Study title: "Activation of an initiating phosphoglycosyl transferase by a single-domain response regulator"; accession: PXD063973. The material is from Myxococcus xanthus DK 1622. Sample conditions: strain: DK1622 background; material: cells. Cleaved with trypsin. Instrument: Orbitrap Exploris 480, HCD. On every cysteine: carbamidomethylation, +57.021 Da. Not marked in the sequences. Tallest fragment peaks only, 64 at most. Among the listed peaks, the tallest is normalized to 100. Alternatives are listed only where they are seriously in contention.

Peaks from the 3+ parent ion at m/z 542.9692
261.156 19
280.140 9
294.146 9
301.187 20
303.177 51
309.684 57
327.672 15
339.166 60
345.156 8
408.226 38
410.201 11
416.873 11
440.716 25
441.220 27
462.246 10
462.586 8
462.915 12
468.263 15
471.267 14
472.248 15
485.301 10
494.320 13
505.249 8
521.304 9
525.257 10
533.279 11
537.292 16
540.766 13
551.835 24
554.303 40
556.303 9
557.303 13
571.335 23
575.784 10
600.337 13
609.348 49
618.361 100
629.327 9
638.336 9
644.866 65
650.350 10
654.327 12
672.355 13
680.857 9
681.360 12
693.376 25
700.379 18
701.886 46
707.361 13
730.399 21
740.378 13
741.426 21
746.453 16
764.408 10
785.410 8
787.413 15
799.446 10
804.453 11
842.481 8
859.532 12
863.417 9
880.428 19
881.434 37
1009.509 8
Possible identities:
1. [Gln->pyro-Glu]-QINADDKLKPIFGGK [0.99]
PTMs: cyclisation to pyroglutamate on the N-terminus
Molecular formula: C74H119N19O22
Theoretical neutral mass: 1625.8777 Da
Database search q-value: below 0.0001
Protein: DNA topoisomerase domain protein (MXAN_1532, Q1DC39)
Protein positions: 74-88
Neutral mass: 1625.886 Da
Explained peaks:
mz,ion
261.156,y3
408.226,y4
521.304,y5
618.361,y6
309.684,y6++
746.453,y7
859.532,y8
494.320,y9++
551.835,y10++
609.348,y11++
644.866,y12++
701.886,y13++
468.263,y13+++
339.166,b3
410.201,b4
881.434,b8
441.220,b8++
600.337,y11-H2O++
693.376,y13-NH3++
863.417,b8-H2O
537.292,prec-NH3+++